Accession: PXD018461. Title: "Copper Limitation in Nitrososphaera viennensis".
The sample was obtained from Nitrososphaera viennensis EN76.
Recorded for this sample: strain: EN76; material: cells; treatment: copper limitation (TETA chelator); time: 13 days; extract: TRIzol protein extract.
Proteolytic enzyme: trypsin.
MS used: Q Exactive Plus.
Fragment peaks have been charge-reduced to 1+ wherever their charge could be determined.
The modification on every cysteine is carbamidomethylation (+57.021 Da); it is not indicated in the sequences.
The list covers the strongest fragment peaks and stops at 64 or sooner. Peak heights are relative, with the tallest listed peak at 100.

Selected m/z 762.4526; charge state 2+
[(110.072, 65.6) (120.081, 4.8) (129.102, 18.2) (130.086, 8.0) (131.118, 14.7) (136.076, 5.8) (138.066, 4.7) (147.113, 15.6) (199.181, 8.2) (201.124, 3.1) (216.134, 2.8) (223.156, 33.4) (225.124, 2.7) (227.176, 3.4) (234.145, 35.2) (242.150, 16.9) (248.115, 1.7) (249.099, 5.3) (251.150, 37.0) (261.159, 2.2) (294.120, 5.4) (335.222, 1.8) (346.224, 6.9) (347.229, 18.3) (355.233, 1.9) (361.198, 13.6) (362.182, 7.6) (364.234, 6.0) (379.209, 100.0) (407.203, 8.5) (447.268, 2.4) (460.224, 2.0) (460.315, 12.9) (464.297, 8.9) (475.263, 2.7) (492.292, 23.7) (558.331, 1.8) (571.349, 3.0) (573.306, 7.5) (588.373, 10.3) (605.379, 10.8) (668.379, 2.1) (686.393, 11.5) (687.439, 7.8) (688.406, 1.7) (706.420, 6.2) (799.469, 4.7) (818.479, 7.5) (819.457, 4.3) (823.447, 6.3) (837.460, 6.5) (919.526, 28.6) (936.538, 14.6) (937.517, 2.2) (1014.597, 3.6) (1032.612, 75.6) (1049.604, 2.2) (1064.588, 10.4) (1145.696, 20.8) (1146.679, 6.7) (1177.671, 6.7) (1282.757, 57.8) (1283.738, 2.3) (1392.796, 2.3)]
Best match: LQHILTMVQLLSK [high]
Mods: none
Theoretical neutral mass: 1522.8905 Da
Error: +0.1 ppm
Explained intensity: 87%
Backbone bonds with an ion: 11 of 12
Protein: Riboflavin kinase (ribK, A0A060HLP7)
Organism: Nitrososphaera viennensis
Precursor neutral mass: 1522.891 Da
Stretches of unproven order: L1-Q2
Ions assigned: 379.209: b3, 1032.612: y9, 110.072: imm. H, 1282.757: y11, 251.150: internal HI, 234.145: y2, 223.156: internal HI-CO, 919.526: y8, 492.292: b4, 1145.696: y10, 347.229: y3, 129.102: y1-H2O, 242.150: b2, 147.113: y1, 936.538: b8, 361.198: b3-H2O, 460.315: y4, 605.379: b5, 1064.588: b9, 588.373: y5, 464.297: a4, 199.181: internal IL-CO, 130.086: y1-NH3, 687.439: y6, 362.182: b3-NH3, 818.479: y7, 1177.671: b10, 837.460: b7, 706.420: b6, 364.234: internal HIL, 819.457: b7-H2O, 1014.597: y9-H2O, 227.176: internal IL, 201.124: internal LS, 571.349: y5-NH3, 216.134: y2-H2O, 225.124: b2-NH3, 475.263: b4-NH3, 1392.796: y12-H2O, 460.224: internal TMVQ, 355.233: internal QLL, 335.222: y6-H2O(2+), 688.406: b6-H2O